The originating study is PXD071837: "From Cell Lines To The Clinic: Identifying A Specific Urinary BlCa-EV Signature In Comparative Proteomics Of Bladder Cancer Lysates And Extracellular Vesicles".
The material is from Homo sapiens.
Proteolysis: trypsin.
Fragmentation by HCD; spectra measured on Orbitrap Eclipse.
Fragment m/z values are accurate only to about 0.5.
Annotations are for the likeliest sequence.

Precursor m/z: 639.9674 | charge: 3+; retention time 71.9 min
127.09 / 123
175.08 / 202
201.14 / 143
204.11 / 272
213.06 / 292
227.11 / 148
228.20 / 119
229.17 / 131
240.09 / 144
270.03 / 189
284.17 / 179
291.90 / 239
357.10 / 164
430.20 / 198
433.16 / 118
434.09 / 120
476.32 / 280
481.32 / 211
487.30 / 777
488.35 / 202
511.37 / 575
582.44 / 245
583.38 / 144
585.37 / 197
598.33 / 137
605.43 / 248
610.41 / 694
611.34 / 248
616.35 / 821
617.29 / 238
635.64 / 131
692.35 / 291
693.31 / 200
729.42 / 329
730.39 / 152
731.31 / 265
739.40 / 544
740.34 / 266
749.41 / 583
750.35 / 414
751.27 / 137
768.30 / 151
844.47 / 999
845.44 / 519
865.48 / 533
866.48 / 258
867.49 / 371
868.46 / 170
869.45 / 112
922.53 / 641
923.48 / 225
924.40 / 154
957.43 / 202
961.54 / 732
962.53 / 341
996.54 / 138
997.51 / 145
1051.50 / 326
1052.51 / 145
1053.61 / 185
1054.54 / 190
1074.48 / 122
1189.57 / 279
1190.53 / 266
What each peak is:
| m/z | ion |
|---|---|
| 175.08 | y1 +R |
| 476.32 | y3 +WD |
| 768.30 | y5 +EY |
| 865.48 | y6 +P |
| 922.53 | y7 +G |
| 1051.50 | y8 +E |
| 511.37 | b4 |
| 610.41 | b5 +V |
| 739.40 | b6 +E |
| 867.49 | b7 +Q |
| 996.54 | b8 +E |
| 1053.61 | b9 +G |
| 582.44 | a5 |
| 611.34 | b5 isotope |
| 740.34 | b6 isotope |
| 866.48 | y6 isotope |
| 868.46 | b7 isotope |
| 923.48 | y7 isotope |
| 1052.51 | y8 isotope |
Best candidate: RAPWVEQEGPEYWDR (prob. 0.99)
Theoretical neutral mass: 1916.8806 Da
Precursor mass error: -0.1 ppm
Protein's organism: Homo sapiens
Precursor neutral mass: 1916.880 Da
Peptide ends: one end was not made by the enzyme
Stretches of unproven order: R1-W4, E11-Y12, W13-D14